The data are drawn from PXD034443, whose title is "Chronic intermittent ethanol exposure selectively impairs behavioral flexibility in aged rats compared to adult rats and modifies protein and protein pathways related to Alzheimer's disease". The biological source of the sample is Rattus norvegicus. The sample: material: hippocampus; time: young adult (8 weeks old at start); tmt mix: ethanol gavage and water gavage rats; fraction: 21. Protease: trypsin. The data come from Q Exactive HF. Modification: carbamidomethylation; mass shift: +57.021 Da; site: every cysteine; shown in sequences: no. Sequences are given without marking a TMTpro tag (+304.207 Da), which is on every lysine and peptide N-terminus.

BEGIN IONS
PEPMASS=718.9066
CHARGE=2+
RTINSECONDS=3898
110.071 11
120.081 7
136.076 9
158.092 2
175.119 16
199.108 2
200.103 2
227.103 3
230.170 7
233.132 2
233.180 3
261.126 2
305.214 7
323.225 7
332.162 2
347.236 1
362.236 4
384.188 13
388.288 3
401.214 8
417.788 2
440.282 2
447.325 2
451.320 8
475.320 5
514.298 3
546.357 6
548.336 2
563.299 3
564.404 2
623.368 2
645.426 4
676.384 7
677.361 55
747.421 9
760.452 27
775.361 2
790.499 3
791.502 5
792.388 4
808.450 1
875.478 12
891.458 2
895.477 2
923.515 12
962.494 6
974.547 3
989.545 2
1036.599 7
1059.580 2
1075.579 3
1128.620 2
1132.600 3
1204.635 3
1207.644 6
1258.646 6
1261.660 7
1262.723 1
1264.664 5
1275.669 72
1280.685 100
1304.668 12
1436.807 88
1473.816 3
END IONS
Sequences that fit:
1. GIAVDYLPER - 99%
Mods: only the fixed ones | Monoisotopic mass: 1435.7996 Da | Precursor error: -0.6 ppm | Share of listed intensity explained: 46% | Backbone bonds with an ion: 8 of 9 | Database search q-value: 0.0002 | Taxon: Rattus norvegicus
Peak labels: imm(Y) (136.076) | y1-NH3 (158.092) | y1 (175.119) | cleaved tag (305.214) | b1 (362.236) | y3-NH3 (384.188) | y3 (401.214) | a2 (447.325) | b2 (475.320) | y4 (514.298) | b3 (546.357) | b4 (645.426) | y5 (677.361) | b5 (760.452) | y6-NH3 (775.361) | y6 (792.388) | y7 (891.458) | b6 (923.515) | y8 (962.494) | b7 (1036.599) | y9 (1075.579) | p (1436.807)